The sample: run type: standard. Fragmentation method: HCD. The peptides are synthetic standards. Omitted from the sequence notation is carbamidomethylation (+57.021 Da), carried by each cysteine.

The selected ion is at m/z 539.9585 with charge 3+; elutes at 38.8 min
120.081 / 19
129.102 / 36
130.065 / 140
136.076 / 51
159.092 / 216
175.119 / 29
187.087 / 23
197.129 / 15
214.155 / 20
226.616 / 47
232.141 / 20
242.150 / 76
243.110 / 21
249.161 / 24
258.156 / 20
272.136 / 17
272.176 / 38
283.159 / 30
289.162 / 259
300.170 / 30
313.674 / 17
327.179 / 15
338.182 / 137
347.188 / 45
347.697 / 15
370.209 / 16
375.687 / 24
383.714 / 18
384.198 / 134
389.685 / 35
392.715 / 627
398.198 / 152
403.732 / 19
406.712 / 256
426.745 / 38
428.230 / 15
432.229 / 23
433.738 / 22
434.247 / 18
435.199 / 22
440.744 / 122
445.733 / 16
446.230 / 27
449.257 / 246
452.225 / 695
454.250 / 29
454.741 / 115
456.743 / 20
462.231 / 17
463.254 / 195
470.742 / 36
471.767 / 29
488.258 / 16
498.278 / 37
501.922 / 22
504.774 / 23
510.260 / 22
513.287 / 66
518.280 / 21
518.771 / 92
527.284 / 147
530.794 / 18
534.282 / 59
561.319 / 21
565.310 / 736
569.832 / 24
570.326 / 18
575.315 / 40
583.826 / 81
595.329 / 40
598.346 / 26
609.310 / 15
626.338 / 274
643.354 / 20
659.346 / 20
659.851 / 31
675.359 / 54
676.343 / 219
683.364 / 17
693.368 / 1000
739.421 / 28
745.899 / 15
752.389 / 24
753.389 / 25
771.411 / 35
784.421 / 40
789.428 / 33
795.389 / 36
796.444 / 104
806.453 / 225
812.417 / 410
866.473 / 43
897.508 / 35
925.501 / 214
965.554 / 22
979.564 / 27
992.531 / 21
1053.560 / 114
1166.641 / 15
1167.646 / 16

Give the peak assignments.
136.08 (Imm-Y); 159.09 (Imm-W); 175.12 (y1); 214.16 (int(LQ-CO)); 226.62 (y4²⁺); 232.14 (y2); 242.15 (int(LQ)); 243.11 (int(NQ)); 272.14 (y3-NH3); 272.18 (int(WL-CO)); 283.16 (y5²⁺); 289.16 (y3); 300.17 (int(WL)); 313.67 (b6²⁺); 347.19 (y6²⁺); 398.20 (b7-NH3²⁺); 403.73 (y7²⁺); 406.71 (b7²⁺); 428.23 (int(QWL)); 435.20 (y4-NH3); 452.23 (y4); 454.25 (b8-H2O²⁺); 454.74 (b8-NH3²⁺); 463.25 (b8²⁺); 488.26 (y8-NH3²⁺); 498.28 (b5); 518.28 (b9-H2O²⁺); 518.77 (b9-NH3²⁺); 527.28 (b9²⁺); 534.28 (parent-NH3³⁺); 565.31 (y5); 575.32 (b10-NH3²⁺); 583.83 (b10²⁺); 598.35 (a6); 609.31 (b6-NH3); 626.34 (b6); 676.34 (y6-NH3); 693.37 (y6); 784.42 (a7); 789.43 (y7-NH3); 795.39 (b7-NH3); 806.45 (y7); 812.42 (b7); 897.51 (a8); 925.50 (b8); 992.53 (y8); 1053.56 (b9); 1166.64 (b10); 1167.65 (b10+i)

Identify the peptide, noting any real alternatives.
GGLRNQWLQLYGGR - 0.99